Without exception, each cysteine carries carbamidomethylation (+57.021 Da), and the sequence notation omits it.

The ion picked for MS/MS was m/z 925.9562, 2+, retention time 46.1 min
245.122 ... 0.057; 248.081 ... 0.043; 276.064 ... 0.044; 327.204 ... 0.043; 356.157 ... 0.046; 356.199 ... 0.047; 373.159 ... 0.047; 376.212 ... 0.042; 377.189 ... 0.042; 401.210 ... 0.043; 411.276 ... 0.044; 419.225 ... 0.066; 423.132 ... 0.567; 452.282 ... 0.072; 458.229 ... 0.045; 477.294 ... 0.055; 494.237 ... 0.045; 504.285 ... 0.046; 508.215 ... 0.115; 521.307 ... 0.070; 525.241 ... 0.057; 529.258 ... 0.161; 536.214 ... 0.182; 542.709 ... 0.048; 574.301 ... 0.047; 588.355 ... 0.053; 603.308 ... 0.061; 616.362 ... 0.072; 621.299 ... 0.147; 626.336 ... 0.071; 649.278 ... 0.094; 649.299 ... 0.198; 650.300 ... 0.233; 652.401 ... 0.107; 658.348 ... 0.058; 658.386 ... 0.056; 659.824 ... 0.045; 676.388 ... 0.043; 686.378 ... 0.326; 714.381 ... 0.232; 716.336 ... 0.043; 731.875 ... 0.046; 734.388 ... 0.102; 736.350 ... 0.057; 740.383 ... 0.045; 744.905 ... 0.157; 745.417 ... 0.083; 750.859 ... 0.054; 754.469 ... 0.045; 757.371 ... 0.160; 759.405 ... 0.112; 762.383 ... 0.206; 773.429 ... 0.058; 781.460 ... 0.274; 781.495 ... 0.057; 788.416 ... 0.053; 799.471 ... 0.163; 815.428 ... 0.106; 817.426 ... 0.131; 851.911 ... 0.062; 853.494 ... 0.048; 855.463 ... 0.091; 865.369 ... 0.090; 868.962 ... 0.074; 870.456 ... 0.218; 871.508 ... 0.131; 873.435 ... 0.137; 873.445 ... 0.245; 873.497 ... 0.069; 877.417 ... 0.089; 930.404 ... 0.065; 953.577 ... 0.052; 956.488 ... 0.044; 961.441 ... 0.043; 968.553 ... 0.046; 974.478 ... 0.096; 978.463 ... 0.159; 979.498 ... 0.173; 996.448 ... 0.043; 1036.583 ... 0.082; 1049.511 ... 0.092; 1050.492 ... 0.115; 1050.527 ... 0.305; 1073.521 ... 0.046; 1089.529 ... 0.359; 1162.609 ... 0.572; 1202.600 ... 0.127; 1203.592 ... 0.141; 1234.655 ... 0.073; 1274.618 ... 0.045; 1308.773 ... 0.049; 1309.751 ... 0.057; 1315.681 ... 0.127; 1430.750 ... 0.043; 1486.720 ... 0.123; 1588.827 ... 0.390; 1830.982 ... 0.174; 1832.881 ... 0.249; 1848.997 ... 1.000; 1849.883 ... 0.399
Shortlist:
- CDFILIDTPGGDSAITR: 85%
- other: 15%
Modified residues: only the fixed ones
Mass error: +5.3 ppm
Explained intensity: 21%
Source protein: Division plane positioning ATPase MipZ (mipZ, A0A0H3CA70)
Protein positions: 104-120
Observed mass: 1849.898 Da
Peptide ends: one end was not made by the enzyme
Ion assignments: 873.445: y9 | 974.478: y10 +T | 1089.529: y11 +D | 1202.600: y12 +I | 1315.681: y13 +L | 658.348: y13^2 | 788.416: y15^2 +FI | 276.064: b2 +CD | 423.132: b3 +F | 536.214: b4 +I | 649.299: b5 +L | 762.383: b6 +I | 877.417: b7 +D | 978.463: b8 +T | 956.488: y10-18 | 734.388: a6

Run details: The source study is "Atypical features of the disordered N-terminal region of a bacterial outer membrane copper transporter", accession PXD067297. The sample analysed here came from Caulobacter vibrioides NA1000. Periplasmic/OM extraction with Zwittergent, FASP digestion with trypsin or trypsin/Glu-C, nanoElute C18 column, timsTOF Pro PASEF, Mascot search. Recorded for this sample: strain: NA1000; medium: PYE. The protease used was trypsin. Data acquired on timsTOF Pro.